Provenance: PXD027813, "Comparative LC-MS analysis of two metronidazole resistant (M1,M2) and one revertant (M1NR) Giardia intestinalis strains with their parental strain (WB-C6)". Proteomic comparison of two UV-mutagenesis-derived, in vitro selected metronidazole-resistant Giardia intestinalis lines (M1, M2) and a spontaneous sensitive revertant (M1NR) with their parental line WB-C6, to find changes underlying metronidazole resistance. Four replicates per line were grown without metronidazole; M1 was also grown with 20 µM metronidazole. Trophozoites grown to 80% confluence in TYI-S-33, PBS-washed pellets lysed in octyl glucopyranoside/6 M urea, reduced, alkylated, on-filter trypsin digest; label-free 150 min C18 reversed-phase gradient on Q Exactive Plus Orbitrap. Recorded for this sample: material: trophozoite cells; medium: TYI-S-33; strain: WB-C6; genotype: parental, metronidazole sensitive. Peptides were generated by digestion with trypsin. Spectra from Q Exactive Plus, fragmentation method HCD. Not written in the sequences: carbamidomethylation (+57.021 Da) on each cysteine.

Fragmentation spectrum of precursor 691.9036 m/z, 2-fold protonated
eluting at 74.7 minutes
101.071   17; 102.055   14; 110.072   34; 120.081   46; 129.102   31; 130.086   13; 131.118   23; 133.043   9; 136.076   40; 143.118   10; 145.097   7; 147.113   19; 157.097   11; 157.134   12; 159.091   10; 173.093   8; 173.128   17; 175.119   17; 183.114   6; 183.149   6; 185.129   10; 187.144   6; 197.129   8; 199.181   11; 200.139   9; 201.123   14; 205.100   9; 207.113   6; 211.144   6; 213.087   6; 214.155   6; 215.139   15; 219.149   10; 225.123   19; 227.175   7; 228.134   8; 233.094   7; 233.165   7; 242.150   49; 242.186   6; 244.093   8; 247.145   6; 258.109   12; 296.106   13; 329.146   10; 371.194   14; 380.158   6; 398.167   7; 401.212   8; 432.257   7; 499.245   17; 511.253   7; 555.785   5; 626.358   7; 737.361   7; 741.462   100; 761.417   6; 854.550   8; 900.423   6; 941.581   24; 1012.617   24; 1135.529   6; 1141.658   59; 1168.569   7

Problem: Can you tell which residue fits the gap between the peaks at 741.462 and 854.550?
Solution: The interval measures 113.088 and matches leucine or isoleucine (L/I), residue mass 113.084.

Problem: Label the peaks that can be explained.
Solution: 101.07 immonium Q, 102.06 immonium E, 175.12 y1, 214.16 a2, 225.12 b2-NH3, 242.15 b2, 329.15 internal-QEA, 371.19 b3, 432.26 y4, 511.25 b5-H2O, 626.36 y12-H2O++, 741.46 y7, 854.55 y8, 941.58 y9, 1012.62 y10, 1141.66 y11

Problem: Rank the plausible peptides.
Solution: IQEASIPVILSGR [99%]

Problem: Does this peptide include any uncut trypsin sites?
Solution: No missed cleavages.

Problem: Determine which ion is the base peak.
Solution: The peak at m/z 741.462 is assigned to y7, which represents the last 7 residues (PVILSGR), charge 1+.

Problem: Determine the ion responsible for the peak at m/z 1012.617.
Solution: mz=1012.617; ion=y10; description=the last 10 residues (ASIPVILSGR), charge 1+